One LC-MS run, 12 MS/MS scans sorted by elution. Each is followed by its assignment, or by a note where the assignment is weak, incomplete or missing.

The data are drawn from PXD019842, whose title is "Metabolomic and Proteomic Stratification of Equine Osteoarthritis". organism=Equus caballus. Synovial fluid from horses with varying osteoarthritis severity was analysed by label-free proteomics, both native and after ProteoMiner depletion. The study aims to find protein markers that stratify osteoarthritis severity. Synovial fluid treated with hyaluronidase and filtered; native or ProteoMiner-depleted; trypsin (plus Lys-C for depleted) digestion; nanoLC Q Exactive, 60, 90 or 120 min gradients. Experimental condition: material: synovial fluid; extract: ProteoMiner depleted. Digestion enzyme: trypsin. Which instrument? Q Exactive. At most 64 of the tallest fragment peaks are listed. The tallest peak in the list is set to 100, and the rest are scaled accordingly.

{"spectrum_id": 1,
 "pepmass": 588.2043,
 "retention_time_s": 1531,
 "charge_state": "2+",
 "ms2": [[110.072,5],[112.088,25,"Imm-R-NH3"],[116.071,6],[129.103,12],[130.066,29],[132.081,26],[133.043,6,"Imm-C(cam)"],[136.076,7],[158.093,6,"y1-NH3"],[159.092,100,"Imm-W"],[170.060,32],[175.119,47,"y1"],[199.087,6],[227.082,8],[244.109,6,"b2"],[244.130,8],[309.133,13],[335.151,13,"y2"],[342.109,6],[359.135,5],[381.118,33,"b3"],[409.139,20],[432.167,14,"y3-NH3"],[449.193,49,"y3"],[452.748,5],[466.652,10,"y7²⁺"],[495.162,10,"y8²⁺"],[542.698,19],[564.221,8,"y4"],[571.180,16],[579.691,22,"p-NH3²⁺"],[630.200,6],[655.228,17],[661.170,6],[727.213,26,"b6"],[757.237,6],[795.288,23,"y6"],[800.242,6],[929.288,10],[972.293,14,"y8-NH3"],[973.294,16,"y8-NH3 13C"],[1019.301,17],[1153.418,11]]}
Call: WGDAC[Carbamidomethyl]DNC[Carbamidomethyl]R with a sodium ion in place of a proton (+21.982 Da) (unlocalised)
Estimated confidence: fairly confident
Protein's organism: Equus caballus

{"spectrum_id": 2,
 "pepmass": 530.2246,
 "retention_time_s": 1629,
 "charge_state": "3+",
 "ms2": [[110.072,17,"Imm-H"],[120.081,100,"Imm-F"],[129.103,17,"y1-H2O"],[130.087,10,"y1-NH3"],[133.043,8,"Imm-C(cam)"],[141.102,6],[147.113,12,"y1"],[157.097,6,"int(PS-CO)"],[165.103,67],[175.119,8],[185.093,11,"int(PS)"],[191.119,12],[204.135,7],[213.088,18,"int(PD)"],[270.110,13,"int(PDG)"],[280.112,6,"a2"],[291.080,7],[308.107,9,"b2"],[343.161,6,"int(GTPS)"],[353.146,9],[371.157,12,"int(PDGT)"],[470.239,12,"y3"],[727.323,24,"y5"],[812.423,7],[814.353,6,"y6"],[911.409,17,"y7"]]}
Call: FC[Carbamidomethyl]PDGTPSPC[Carbamidomethyl]H[Carbamidomethyl]EK
Estimated confidence: leaning
Runners-up: FC[Carbamidomethyl]PDGTPSPC[Carbamidomethyl]HE[Carbamidomethyl]K [doubtful]

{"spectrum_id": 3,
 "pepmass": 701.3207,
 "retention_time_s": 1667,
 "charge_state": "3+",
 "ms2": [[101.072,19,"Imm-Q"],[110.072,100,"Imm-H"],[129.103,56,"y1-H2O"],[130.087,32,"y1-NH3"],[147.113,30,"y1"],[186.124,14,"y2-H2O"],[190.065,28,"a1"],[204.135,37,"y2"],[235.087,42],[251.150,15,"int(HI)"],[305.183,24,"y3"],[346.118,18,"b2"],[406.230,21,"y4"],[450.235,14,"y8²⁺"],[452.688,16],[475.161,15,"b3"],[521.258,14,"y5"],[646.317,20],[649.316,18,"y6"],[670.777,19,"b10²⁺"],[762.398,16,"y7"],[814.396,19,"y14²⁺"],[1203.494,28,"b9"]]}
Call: [Carbamidomethyl]-C[Carbamidomethyl]QEPC[Carbamidomethyl]RDTVHIQDTTGK
Estimated confidence: leaning

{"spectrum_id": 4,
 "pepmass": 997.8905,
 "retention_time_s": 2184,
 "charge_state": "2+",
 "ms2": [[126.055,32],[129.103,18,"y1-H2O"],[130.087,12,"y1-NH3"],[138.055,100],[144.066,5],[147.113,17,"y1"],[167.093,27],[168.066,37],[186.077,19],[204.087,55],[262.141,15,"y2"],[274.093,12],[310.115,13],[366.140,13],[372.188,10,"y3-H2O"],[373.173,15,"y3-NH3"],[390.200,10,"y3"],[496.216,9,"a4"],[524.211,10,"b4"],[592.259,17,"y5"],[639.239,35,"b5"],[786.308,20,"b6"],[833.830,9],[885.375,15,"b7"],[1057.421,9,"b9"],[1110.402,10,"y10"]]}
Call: DVDH[Carbamidomethyl]DFVGDAC[Carbamidomethyl]DSDQDK
Estimated confidence: doubtful
Runners-up: [Carbamidomethyl]-DVDHDFVGDAC[Carbamidomethyl]DSDQDK [doubtful]

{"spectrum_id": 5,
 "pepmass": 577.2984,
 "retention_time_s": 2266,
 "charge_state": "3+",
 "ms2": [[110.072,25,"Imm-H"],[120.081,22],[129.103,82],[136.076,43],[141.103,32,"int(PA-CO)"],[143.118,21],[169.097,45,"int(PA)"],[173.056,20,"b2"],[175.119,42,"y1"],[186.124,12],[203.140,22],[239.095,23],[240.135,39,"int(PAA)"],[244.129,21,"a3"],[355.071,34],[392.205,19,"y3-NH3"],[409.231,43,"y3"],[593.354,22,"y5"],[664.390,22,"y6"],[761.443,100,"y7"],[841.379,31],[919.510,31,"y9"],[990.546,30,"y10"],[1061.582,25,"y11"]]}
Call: DGVGGDPAAAGTPAALPHR
Estimated confidence: fairly confident
Calculated monoisotopic mass: 1728.8543 Da; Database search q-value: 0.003; Protein's organism: Equus caballus

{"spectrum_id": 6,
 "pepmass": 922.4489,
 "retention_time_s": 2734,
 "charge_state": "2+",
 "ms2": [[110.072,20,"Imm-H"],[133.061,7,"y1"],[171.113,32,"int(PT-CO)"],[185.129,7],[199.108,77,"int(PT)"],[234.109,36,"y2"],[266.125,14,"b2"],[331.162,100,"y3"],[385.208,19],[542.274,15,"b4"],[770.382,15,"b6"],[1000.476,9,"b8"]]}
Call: HQLYIDETVNSNVPTN
Estimated confidence: fairly confident
Calculated monoisotopic mass: 1842.8748 Da; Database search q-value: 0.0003; Protein's organism: Equus caballus

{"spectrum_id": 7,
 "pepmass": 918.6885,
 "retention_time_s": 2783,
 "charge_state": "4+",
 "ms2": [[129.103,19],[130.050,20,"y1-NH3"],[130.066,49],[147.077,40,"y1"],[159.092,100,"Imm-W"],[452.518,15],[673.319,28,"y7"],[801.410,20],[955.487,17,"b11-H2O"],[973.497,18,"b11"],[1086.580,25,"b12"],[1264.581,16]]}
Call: KPGSSGTLSASIWTSGSSGPGSASTRHPGSSEPGSDGLQ
Estimated confidence: tentative

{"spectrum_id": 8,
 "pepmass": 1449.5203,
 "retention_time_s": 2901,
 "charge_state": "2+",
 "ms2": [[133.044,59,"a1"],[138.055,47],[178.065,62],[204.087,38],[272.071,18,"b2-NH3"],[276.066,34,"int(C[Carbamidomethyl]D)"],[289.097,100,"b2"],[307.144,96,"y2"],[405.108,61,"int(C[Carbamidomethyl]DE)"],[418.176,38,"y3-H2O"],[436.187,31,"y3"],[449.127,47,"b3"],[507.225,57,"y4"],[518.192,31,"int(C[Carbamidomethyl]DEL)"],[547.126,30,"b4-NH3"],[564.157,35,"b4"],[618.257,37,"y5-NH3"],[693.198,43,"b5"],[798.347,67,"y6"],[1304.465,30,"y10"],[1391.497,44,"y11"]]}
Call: C[Carbamidomethyl]QC[Carbamidomethyl]DELC[Carbamidomethyl]SYYQSC[Carbamidomethyl]C[Carbamidomethyl]ADYQAEC[Carbamidomethyl]K
Estimated confidence: fairly confident
Calculated monoisotopic mass: 2897.0166 Da; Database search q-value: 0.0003; Protein's organism: Equus caballus

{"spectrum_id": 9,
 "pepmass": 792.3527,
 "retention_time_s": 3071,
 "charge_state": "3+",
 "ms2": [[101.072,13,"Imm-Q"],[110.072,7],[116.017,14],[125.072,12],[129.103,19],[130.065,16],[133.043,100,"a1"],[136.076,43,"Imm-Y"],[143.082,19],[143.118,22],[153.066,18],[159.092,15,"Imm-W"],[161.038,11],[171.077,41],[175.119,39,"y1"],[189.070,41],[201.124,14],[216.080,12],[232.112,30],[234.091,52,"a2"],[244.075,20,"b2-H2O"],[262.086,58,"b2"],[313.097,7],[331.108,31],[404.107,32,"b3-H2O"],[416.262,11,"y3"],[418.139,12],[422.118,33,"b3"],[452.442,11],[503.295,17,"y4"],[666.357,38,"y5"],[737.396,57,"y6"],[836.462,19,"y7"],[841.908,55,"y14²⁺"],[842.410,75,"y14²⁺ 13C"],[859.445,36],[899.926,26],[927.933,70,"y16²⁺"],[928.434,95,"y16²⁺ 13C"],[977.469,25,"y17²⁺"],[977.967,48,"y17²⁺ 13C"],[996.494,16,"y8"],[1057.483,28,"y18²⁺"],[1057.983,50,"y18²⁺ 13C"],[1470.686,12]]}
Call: C[Carbamidomethyl]TC[Carbamidomethyl]VGN[Deamidated]GRGEWTC[Carbamidomethyl]VAYSQLR
Estimated confidence: fairly confident
Calculated monoisotopic mass: 2374.0253 Da; Protein's organism: Equus caballus

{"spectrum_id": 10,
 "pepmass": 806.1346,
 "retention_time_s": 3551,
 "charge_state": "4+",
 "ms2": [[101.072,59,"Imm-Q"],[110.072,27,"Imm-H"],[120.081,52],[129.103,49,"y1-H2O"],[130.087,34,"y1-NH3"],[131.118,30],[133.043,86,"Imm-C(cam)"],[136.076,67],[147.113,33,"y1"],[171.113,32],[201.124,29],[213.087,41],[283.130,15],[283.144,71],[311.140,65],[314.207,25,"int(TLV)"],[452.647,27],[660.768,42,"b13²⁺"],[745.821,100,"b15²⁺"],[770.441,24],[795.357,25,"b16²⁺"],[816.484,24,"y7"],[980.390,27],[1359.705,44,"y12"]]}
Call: APDAGGC[Carbamidomethyl]VH[Carbamidomethyl]ADPDLGVLC[Carbamidomethyl]PTGC[Carbamidomethyl]QLQDTLVK
Estimated confidence: doubtful
Runners-up: [Carbamidomethyl]-APDAGGC[Carbamidomethyl]VHADPDLGVLC[Carbamidomethyl]PTGC[Carbamidomethyl]QLQDTLVK [doubtful]

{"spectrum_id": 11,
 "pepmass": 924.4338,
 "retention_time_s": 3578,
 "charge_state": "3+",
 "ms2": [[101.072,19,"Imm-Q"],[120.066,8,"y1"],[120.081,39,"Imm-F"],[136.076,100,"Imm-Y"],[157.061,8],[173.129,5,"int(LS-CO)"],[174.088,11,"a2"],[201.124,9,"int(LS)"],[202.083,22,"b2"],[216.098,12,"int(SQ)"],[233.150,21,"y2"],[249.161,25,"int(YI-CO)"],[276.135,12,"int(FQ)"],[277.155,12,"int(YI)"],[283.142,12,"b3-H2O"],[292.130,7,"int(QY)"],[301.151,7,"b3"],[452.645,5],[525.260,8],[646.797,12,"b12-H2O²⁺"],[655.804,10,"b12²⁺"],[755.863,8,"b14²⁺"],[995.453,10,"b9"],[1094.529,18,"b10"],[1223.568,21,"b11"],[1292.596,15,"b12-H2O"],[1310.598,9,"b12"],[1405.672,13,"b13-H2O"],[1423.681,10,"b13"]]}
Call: NSVNELSHNVESISQSSSSNFQYIT
Estimated confidence: fairly confident
Calculated monoisotopic mass: 2770.2682 Da; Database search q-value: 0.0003; Protein's organism: Equus caballus

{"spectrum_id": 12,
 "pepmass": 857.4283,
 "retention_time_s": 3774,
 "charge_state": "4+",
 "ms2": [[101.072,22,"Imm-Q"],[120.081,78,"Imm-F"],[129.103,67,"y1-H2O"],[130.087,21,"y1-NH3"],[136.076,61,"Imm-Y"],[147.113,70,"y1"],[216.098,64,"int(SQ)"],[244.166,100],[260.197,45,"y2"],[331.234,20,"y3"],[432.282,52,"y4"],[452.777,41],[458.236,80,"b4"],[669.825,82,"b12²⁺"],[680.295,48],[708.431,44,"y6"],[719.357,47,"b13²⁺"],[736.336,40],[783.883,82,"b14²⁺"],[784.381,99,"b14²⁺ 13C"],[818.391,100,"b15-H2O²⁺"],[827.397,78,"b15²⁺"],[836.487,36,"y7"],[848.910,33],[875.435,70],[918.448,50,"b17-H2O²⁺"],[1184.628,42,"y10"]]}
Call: SVRN[Deamidated]SVNELSHNVESISQSSSSNFQYITALK
Estimated confidence: tentative
Runners-up: SVRNSVNELSHN[Deamidated]VESISQSSSSNFQYITALK [doubtful]; SVRNSVN[Deamidated]ELSHNVESISQSSSSNFQYITALK [doubtful]
Protein's organism: Equus caballus